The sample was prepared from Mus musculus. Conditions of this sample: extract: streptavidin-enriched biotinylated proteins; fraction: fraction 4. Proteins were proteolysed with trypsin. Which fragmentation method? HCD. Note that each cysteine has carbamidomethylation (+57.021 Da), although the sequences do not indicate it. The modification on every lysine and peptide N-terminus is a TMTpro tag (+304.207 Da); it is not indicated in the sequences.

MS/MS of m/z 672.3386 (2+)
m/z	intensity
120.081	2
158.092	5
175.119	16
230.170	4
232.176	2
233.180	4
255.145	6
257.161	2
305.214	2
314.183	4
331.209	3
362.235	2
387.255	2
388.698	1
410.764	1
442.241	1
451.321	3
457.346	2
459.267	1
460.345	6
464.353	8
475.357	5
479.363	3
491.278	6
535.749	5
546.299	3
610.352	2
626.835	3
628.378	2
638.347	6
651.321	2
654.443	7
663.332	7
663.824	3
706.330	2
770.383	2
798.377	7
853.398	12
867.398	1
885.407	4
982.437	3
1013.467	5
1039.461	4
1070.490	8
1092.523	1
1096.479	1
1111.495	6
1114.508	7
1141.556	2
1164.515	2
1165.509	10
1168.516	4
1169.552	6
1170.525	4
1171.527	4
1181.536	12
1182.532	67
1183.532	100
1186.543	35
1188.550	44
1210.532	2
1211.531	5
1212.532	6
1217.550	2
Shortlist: {"GEFCSQGVR": 0.99}
Modifications: only the fixed ones
Formula: C50[13C]7H91N15[15N]2O18S
Monoisotopic mass: 1342.6624 Da
Precursor mass error: +0.2 ppm
Matched intensity: 24%
Bond coverage: 8 of 8
Protein: Vacuolar protein sorting-associated protein 51 homolog (Vps51, Q3UVL4)
Residues: 482-490
Species: Mus musculus
Precursor neutral mass: 1342.663 Da
What each peak is:
120.081	2	imm. F
158.092	5	y1-NH3
175.119	16	y1
230.170	4	?
232.176	2	?
233.180	4	?
255.145	6	?
257.161	2	y2-NH3
305.214	2	cleaved tag
314.183	4	y3-NH3
331.209	3	y3
362.235	2	b1
387.255	2	?
388.698	1	?
410.764	1	?
442.241	1	y4-NH3
451.321	3	?
457.346	2	?
459.267	1	y4
460.345	6	?
464.353	8	?
475.357	5	?
479.363	3	?
491.278	6	b2
535.749	5	?
546.299	3	y5
610.352	2	a3
626.835	3	?
628.378	2	?
638.347	6	b3
651.321	2	?
654.443	7	?
663.332	7	precursor-H2O^2
663.824	3	precursor-NH3^2
706.330	2	y6
770.383	2	a4
798.377	7	b4
853.398	12	y7
867.398	1	b5-H2O
885.407	4	b5
982.437	3	y8
1013.467	5	b6
1039.461	4	?
1070.490	8	b7
1092.523	1	?
1096.479	1	?
1111.495	6	?
1114.508	7	?
1141.556	2	a8
1164.515	2	?
1165.509	10	?
1168.516	4	?
1169.552	6	b8
1170.525	4	?
1171.527	4	?
1181.536	12	?
1182.532	67	?
1183.532	100	?
1186.543	35	?
1188.550	44	?
1210.532	2	?
1211.531	5	?
1212.532	6	?
1217.550	2	?